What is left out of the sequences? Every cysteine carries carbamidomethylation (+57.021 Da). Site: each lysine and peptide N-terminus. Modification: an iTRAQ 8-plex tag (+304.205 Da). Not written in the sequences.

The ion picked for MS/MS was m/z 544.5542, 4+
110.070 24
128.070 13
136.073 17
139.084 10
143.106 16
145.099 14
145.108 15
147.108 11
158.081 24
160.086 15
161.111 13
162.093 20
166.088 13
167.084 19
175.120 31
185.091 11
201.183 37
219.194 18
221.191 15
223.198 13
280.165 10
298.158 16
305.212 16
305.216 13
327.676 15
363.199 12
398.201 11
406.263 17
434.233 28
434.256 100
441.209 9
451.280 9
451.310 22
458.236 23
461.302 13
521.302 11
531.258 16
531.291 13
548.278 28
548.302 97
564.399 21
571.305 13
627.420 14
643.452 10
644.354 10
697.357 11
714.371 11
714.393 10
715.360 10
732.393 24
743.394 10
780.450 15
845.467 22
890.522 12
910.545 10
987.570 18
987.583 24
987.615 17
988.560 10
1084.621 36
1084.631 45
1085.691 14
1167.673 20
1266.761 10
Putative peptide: ENPSLVM(+15.99)PPKPADR (prob. 0.99)
Mods: oxidation on M7
Calculated monoisotopic mass: 2174.1979 Da
Error: -4.7 ppm
Intensity explained: 38%
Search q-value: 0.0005
From protein: FLII actin remodeling protein (FLII, A0ABI8AFV7)
Protein positions: 348-361
Measured neutral mass: 2174.188 Da
Order taken from the database: P3-S4, V6-M7, P11-D13
Peaks accounted for:
110.070 24 unassigned
128.070 13 unassigned
136.073 17 unassigned
139.084 10 unassigned
143.106 16 unassigned
145.099 14 unassigned
145.108 15 unassigned
147.108 11 unassigned
158.081 24 unassigned
160.086 15 unassigned
161.111 13 unassigned
162.093 20 unassigned
166.088 13 unassigned
167.084 19 unassigned
175.120 31 y1
185.091 11 unassigned
201.183 37 unassigned
219.194 18 unassigned
221.191 15 unassigned
223.198 13 unassigned
280.165 10 unassigned
298.158 16 unassigned
305.212 16 whole tag
305.216 13 unassigned
327.676 15 unassigned
363.199 12 unassigned
398.201 11 unassigned
406.263 17 a1
434.233 28 unassigned
434.256 100 b1
441.209 9 y4-NH3
451.280 9 unassigned
451.310 22 unassigned
458.236 23 y4
461.302 13 unassigned
521.302 11 unassigned
531.258 16 unassigned
531.291 13 unassigned
548.278 28 unassigned
548.302 97 b2
564.399 21 unassigned
571.305 13 unassigned
627.420 14 unassigned
643.452 10 unassigned
644.354 10 unassigned
697.357 11 unassigned
714.371 11 b4-H2O
714.393 10 unassigned
715.360 10 b4-NH3
732.393 24 b4
743.394 10 unassigned
780.450 15 unassigned
845.467 22 b5
890.522 12 y5
910.545 10 unassigned
987.570 18 unassigned
987.583 24 y6
987.615 17 unassigned
988.560 10 unassigned
1084.621 36 unassigned
1084.631 45 y7
1085.691 14 unassigned
1167.673 20 y8-CH4SO
1266.761 10 unassigned

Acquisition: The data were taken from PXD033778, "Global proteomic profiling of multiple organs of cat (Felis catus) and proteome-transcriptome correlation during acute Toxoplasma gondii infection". Sample: Felis catus. Conditions of this sample: time: 7 days post-infection. The proteins underwent trypsin digestion. Which instrument? TripleTOF 5600.